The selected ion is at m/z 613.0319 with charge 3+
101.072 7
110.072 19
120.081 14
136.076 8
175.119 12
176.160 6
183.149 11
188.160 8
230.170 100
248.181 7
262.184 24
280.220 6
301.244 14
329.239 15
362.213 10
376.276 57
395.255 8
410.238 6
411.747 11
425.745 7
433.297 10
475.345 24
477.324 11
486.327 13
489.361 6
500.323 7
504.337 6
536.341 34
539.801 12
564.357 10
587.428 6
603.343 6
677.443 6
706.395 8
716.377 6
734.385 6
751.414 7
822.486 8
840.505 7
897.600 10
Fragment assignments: 376.276 (y1), 475.345 (y2), 751.414 (b4), 425.745 (b5(2+)), 539.801 (b7(2+)), 603.343 (b3-NH3), 734.385 (b4-NH3), 120.081 (F immonium), 230.170 (intact tag)
Candidate: (tmt)-RFSMVIDNGIVK(tmt) (high)
PTMs: a TMT 6/10/11-plex tag on the N-terminus and a TMT 6/10/11-plex tag on K12; Calculated monoisotopic mass: 1836.0697 Da; Mass error: +2.3 ppm; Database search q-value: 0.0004; Measured neutral mass: 1836.074 Da

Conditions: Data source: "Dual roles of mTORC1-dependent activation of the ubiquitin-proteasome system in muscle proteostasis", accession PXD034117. Organism(s): Mus musculus. Digestion: trypsin. The mass spectrometer was Q Exactive HF.